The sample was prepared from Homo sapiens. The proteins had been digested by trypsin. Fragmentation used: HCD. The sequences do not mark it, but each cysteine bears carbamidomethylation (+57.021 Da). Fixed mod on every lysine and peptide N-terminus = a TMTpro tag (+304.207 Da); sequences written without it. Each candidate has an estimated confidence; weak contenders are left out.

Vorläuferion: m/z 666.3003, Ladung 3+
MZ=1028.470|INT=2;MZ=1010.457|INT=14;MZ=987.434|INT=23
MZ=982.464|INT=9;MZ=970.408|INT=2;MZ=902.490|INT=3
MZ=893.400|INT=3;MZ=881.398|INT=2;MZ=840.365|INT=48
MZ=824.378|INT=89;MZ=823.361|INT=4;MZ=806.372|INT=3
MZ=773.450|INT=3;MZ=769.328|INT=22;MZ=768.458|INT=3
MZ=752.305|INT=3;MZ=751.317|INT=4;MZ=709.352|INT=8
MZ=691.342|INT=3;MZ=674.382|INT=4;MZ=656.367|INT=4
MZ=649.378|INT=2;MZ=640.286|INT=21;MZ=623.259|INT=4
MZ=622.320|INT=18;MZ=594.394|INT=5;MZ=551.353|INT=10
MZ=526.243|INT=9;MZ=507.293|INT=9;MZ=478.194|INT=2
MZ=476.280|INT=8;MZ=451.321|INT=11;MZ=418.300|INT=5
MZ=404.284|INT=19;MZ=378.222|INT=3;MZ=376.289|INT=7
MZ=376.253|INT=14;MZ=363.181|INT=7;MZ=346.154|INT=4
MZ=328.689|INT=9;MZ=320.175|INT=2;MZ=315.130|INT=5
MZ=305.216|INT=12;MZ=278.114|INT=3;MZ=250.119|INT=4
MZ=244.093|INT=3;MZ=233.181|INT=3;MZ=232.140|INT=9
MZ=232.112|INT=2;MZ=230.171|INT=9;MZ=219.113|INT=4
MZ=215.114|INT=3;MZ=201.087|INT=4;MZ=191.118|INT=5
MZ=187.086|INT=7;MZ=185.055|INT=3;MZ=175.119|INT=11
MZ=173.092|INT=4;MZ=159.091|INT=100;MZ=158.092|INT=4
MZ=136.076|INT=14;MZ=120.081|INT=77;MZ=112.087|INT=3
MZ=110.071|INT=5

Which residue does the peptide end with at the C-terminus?
R (arginine).

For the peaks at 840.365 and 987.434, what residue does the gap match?
The separation is 147.069, consistent with phenylalanine (F) at residue mass 147.068.

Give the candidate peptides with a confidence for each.
AMDSDWFAENYMGR (almost certain)

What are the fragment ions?
immonium W	159.09
b5	824.38
immonium F	120.08
y7	840.37
y8	987.43
y6	769.33
y5	640.29
b3	622.32
b1	376.25
b6	1010.46
immonium Y	136.08
whole tag	305.22
y1	175.12
b2	507.29
y2	232.14
y4	526.24
a6	982.46
b4	709.35
y3	363.18
internal AEN	315.13
internal FA-CO	191.12
y6-H2O	751.32
internal FA	219.11
y1-NH3	158.09
internal AE	201.09
y3-NH3	346.15
internal AE-CO	173.09
internal NY-CO	250.12
y5-NH3	623.26
y2-NH3	215.11
y6-NH3	752.31
internal EN	244.09
internal NY	278.11
b5-H2O	806.37
b4-H2O	691.34
immonium R-NH3	112.09
y8-NH3	970.41
internal AENY	478.19

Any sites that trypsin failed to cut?
None were missed.